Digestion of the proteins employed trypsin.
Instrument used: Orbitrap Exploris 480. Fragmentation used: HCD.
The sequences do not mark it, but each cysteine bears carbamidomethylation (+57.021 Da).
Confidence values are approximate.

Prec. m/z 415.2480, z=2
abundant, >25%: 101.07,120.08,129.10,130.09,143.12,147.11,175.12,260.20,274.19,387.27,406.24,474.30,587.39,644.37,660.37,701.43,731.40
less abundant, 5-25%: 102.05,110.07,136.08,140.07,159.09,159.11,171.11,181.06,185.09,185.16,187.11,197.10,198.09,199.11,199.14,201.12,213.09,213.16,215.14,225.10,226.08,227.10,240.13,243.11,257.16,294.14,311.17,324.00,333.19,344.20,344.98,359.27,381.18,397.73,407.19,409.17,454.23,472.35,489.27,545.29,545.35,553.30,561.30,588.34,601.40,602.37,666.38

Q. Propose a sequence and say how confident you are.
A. QNLSIVR
Conf.: 0.98

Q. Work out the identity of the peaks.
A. 474.30: y4; 406.24: precursor-H2O++; 175.12: y1; 387.27: y3; 587.39: y5; 274.19: y2; 101.07: a1; 701.43: y6; 226.08: b2-NH3; 225.10: b2-H2O; 257.16: y2-NH3; 243.11: b2

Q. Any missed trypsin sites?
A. Count: 0.

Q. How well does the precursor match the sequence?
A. Theoretical m/z 415.2482; mass error -0.4 ppm.

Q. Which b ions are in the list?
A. b2.